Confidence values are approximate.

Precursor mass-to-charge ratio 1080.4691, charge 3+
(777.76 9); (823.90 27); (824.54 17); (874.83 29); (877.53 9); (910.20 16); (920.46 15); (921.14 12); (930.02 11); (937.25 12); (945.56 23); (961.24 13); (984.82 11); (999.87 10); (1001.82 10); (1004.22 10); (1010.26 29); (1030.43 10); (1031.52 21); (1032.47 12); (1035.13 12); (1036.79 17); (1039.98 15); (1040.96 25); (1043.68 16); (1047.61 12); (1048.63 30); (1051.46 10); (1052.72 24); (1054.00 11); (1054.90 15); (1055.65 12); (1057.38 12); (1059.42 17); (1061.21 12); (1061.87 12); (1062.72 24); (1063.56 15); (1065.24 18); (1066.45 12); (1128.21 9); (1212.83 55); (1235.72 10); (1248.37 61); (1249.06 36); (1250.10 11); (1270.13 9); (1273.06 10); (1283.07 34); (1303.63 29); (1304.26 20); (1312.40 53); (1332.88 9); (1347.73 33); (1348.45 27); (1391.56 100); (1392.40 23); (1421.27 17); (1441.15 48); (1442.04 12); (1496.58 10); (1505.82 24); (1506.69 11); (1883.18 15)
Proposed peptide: TEEVSAQAEEFEAATPETMHETDNVSSGDK
Probability correct: 90%
PTMs: none | Chemical formula: C132H203N35O58S | Mass error: +3.8 ppm | Share of listed intensity explained: 35% | Bonds covered: 9 of 29 | Species: Selaginella moellendorffii
Peak assignments:
mz,ion
823.90,y15^2
874.83,y16^2
910.20,y17^2 or b17^2
945.56,y18^2 or b9
1010.26,y19^2
1051.46,y10
1057.38,b10-NH3
1212.83,y22^2
1248.37,y23^2
1312.40,y24^2
1347.73,y25^2
1391.56,y26^2

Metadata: The sample derives from Selaginella moellendorffii. Sample details: run type: fraction series; material: green tissue; extract: native protein extract, size exclusion chromatography; fraction: SEC fraction 05. Proteins were subjected to digestion with trypsin. MS instrument: Orbitrap Fusion Lumos. Low-resolution MS/MS; allow 0.5 m/z on fragment masses.